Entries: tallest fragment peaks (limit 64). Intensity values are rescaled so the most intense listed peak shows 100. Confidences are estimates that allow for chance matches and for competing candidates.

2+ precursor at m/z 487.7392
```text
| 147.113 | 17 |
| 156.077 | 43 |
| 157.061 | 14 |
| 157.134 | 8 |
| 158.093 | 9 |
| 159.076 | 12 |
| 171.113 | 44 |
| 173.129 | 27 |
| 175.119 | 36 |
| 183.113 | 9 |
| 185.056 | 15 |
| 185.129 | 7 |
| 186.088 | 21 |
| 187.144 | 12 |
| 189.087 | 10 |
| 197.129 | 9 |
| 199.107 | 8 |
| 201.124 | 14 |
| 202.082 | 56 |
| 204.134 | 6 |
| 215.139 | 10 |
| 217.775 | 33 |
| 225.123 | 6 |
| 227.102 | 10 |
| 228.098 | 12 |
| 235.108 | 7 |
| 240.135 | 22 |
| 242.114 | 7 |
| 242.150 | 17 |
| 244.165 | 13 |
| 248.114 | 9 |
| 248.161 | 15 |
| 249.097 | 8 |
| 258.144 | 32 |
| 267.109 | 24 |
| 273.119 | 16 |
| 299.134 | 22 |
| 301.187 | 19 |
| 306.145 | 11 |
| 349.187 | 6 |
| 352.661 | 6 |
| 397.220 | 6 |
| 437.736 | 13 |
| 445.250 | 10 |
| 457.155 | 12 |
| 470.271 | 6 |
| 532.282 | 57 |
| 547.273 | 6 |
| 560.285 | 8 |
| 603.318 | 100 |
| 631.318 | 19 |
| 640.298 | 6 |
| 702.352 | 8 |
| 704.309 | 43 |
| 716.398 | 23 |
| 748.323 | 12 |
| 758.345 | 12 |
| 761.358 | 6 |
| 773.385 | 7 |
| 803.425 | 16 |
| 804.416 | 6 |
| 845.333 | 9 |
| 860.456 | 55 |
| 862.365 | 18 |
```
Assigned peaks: 156.077 -> y1 | 185.056 -> b2-NH3 | 202.082 -> b2 | 267.109 -> y2-NH3 | 273.119 -> b3 | 397.220 -> y3 | 560.285 -> y4 | 631.318 -> y5 | 702.352 -> y6 | 773.385 -> y7
Putative IDs:
  SNAAAYLQH 99%
Modifications: none
Molecular formula: C42H63N13O14
Monoisotopic mass: 973.4617 Da
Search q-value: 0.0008
Cleavage: one end was not made by the enzyme
Order taken from the database: S1-N2, L7-Q8

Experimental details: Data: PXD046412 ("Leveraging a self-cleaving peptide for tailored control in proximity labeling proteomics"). This one is from Homo sapiens. The sample: material: cells; extract: streptavidin pull-down of biotinylated proteins. Peptides were produced with trypsin as the protease. The mass spectrometer used for acquisition was Q Exactive HF. Processing: isotope clusters collapsed and converted to charge 1; other peaks left as measured.